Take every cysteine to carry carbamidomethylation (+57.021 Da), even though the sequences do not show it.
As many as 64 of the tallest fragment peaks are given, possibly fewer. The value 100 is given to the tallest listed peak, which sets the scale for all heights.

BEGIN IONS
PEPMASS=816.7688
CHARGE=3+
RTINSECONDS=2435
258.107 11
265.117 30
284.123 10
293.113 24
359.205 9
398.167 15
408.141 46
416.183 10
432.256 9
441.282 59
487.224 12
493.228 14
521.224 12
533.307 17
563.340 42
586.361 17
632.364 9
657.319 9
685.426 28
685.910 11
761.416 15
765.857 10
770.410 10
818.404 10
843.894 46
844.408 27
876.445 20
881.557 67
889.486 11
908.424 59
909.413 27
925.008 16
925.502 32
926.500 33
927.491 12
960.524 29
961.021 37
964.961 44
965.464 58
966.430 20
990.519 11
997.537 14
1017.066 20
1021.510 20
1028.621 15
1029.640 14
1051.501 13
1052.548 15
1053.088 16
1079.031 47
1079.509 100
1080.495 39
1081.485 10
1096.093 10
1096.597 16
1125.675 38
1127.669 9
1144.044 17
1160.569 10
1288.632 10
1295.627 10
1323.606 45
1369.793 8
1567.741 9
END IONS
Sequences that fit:
1. DAASALAAADSLPFPFPVVVKPSR plus a sodium ion in place of a proton (+21.982 Da), site not determined (confidence 0.90)
Organism: Myxococcus xanthus
Fragment ions: 359.205 y3 +PSR, 586.361 y5 +VK, 685.426 y6 +V, 881.557 y8 +PV, 441.282 y8++, 1028.621 y9 +F, 1125.675 y10 +P, 563.340 y10++, 1369.793 y12 +PF, 889.486 y16++, 925.008 y17++ +A, 960.524 y18++ +A, 1017.066 y19++ +L, 1096.093 y21++ +SA, 258.107 b3 +DAA, 416.183 b5 +SA, 966.430 b11, 1079.509 b12 +L, 1323.606 b14 +PF, 1567.741 b16 +PF, 398.167 b5-H2O, 1051.501 a12, 1295.627 a14, 925.502 y17++ isotope, 961.021 y18++ isotope, 1096.597 y21++ isotope

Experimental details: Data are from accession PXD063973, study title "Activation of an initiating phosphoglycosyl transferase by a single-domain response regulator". Derived from Myxococcus xanthus DK 1622. The sample: strain: DK1622 background; material: cells. The digestion used trypsin. Fragment spectra were generated by HCD and measured on Orbitrap Exploris 480.